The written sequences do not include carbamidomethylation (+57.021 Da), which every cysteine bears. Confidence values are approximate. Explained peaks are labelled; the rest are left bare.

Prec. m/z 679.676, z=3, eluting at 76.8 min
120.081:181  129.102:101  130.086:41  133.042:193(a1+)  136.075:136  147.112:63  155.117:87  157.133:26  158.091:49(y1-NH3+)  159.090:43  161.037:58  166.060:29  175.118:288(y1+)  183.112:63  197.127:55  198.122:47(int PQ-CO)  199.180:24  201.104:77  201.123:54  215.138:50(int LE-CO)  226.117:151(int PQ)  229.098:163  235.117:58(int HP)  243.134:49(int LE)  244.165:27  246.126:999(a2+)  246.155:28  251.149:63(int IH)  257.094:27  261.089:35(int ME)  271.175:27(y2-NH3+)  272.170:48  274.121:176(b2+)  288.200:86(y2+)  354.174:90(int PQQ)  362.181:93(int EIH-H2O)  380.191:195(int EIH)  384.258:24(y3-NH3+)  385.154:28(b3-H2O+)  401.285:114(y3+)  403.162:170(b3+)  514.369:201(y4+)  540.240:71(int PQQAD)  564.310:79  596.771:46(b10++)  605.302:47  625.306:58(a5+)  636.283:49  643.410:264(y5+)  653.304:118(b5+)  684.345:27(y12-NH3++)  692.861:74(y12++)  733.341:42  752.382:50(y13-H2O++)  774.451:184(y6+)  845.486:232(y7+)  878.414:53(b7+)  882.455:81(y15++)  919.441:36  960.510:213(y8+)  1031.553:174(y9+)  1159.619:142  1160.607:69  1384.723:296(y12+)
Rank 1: CLEIHPQQADAMELLLR, 0.99
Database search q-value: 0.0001 | Source protein: Ribosomal oxygenase 1 (Riox1, Q9JJF3) | Protein positions: 546-562 | Taxon: Mus musculus

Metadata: The sample analysed here came from Mus musculus. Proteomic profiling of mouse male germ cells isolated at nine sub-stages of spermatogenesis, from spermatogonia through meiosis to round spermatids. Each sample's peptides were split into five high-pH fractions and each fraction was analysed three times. Protease used: trypsin. Recorded with HCD fragmentation (instrument: Q Exactive HF).